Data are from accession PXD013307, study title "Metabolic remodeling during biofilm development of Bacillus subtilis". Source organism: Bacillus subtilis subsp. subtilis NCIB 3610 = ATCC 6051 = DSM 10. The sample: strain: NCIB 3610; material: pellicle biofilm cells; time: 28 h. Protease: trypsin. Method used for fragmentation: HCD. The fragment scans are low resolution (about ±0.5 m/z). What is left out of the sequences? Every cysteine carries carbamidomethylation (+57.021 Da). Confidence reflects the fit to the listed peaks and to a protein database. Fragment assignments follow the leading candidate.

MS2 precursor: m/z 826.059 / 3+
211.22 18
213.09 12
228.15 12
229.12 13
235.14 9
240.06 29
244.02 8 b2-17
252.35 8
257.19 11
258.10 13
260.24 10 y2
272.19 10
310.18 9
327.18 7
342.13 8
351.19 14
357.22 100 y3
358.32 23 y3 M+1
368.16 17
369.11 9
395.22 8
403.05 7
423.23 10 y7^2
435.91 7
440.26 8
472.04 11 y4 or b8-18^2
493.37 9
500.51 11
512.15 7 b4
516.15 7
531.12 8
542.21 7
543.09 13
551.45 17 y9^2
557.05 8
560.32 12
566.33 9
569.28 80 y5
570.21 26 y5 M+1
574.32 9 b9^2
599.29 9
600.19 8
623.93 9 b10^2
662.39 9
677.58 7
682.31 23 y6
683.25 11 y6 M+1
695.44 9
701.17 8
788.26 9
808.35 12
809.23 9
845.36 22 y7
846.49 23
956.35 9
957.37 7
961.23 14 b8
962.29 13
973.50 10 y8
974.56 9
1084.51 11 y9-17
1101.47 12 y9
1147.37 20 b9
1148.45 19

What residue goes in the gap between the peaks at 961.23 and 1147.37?
Observed difference: 186.14. Matching residue: tryptophan (W). Residue mass: 186.08.

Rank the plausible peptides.
YPHNYDNGWVEQQYLPDPLK - firm, 99%

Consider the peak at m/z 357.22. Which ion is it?
m/z 357.22 is y3: the last 3 residues (PLK), charge 1+.